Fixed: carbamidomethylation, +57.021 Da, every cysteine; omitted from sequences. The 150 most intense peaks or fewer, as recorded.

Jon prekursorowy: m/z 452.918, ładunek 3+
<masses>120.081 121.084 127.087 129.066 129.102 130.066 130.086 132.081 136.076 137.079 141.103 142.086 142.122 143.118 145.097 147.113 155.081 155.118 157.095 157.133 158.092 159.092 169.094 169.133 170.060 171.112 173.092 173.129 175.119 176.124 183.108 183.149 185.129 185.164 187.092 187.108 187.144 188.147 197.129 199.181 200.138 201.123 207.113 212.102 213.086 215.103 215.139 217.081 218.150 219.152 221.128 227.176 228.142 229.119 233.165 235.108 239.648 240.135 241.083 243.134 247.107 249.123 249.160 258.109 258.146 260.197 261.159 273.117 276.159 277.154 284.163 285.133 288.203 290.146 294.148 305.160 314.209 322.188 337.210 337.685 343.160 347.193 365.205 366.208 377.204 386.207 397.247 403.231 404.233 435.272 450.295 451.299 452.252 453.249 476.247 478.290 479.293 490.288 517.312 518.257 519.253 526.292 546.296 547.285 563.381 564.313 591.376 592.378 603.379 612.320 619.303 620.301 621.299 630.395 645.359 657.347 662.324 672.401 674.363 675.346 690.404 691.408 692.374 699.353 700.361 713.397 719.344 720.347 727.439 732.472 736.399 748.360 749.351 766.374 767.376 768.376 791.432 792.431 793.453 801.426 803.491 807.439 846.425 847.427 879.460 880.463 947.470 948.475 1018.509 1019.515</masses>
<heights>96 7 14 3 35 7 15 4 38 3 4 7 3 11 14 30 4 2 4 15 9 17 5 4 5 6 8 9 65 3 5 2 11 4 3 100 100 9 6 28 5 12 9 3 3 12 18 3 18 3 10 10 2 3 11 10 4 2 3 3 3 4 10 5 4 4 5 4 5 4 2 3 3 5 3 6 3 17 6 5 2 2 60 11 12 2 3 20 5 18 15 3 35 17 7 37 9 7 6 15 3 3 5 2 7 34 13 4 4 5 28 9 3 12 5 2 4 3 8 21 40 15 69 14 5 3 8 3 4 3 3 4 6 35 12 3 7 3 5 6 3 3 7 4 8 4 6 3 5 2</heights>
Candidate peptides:
* RAHLLFTDLDR [moderate]
* RAHLLFTDIDR [very weak]
Observed mass: 1355.732 Da
Ions assigned (first sequence): y1 +R = 175.119, y2 +D = 290.146, y3 +L = 403.231, y4 +D = 518.257, y5 +T = 619.303, y6 +F = 766.374, y7 +L = 879.460, y9 3+ +HL = 377.204, b3 +RAH = 365.205, b3 2+ = 183.108, b4 +L = 478.290, b4 2+ = 239.648, b5 +L = 591.376, y1-NH3 = 158.092, y2-NH3 = 273.117, y3-NH3 = 386.207, y6-H2O = 748.360, y6-NH3 = 749.351, b3-H2O = 347.193, a3 = 337.210, a4 = 450.295, a5 = 563.381, int. AHL = 322.188, int. AHLL = 435.272, imm(F) = 120.081, imm(F) M+1 = 121.084, y1 M+1 = 176.124, b3 M+1 = 366.208, y3 M+1 = 404.233, a4 M+1 = 451.299, b4 M+1 = 479.293, b5 M+1 = 592.378, y5 M+1 = 620.301, y5 M+2 = 621.299, y6 M+1 = 767.376, y6 M+2 = 768.376, y7 M+1 = 880.463

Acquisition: Digestion of the proteins employed trypsin. Instrument: Q Exactive HF, HCD.